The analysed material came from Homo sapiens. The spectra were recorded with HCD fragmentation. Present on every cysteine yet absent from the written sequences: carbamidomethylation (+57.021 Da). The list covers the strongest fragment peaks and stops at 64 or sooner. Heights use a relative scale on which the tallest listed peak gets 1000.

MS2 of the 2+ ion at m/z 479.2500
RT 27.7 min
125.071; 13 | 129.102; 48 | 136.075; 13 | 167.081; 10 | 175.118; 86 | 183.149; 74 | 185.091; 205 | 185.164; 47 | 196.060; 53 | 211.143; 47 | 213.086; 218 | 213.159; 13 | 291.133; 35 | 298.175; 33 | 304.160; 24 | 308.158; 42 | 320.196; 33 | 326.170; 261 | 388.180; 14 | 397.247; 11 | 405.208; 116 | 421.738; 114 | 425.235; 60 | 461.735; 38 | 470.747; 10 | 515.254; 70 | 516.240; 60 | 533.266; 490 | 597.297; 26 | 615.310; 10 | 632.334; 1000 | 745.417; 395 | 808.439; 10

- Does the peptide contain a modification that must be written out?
  The answer is no.

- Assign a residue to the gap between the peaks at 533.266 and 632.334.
  The gap amounts to 99.068; the matching residue is valine (V) at residue mass 99.068.

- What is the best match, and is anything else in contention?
  DPIVQTER
Confidence in the match: 0.99

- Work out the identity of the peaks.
  y1 at 175.118, y2 at 304.160, y3 at 405.208, y4 at 533.266, y5 at 632.334, y6 at 745.417, y7++ at 421.738, b2 at 213.086, b3 at 326.170, b4 at 425.235, y3-NH3 at 388.180, y4-H2O at 515.254, y4-NH3 at 516.240, y5-NH3 at 615.310, b3-H2O at 308.158, a2 at 185.091, a3 at 298.175, int PI-CO at 183.149, int IV-CO at 185.164, int PI at 211.143, int IV at 213.159

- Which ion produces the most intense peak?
  At m/z 632.334: y5, corresponding to the last 5 residues (VQTER), charge 1+.

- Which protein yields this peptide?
  Heat shock 70 kDa protein 4L (HSPA4L, O95757), residues 77 to 84.